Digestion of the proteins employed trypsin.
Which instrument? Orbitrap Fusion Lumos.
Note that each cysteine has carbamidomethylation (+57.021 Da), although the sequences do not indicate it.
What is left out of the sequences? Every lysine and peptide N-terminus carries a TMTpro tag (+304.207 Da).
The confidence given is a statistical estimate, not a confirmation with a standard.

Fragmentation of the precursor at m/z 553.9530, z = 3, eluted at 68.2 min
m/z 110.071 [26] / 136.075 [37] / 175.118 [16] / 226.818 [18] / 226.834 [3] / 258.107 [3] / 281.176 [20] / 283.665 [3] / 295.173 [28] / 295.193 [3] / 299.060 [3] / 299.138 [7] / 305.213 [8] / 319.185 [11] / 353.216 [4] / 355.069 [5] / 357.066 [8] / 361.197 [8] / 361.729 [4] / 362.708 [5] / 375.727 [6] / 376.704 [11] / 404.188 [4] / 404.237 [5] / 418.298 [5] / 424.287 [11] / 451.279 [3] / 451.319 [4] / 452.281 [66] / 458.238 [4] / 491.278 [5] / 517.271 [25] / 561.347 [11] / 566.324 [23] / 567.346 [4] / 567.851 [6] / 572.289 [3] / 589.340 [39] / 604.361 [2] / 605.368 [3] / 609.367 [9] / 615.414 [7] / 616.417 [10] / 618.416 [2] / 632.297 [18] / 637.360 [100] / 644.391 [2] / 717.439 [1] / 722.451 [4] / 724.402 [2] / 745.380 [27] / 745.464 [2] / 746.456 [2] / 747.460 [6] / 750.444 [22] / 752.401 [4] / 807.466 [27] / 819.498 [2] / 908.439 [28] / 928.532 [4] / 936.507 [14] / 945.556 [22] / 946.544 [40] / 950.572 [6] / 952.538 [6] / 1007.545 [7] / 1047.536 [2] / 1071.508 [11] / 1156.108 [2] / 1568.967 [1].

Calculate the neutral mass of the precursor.
Evaluating 3 × (m/z − 1.00728) gives 1658.837 Da.

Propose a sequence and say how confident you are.
#1 FHYYLDLNDR | very high, 99%

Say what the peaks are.
m/z 110.071: H immonium
m/z 136.075: Y immonium
m/z 175.118: y1
m/z 295.173: b2++
m/z 305.213: intact tag
m/z 376.704: b3++
m/z 404.188: y3
m/z 424.287: a1
m/z 452.281: b1
m/z 458.238: b4++
m/z 517.271: y4
m/z 561.347: a2
m/z 572.289: b6++
m/z 589.340: b2
m/z 632.297: y5
m/z 724.402: a3
m/z 745.380: y6
m/z 752.401: b3
m/z 908.439: y7
m/z 1071.508: y8

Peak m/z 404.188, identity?
Identity of m/z 404.188: y3 - the last 3 residues (NDR), charge 1+.

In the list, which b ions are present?
b1, b2, b3, b4 and b6.

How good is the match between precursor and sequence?
The calculated m/z is 553.9532, so the error is -0.3 ppm.

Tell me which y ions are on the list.
y1, y3, y4, y5, y6, y7 and y8.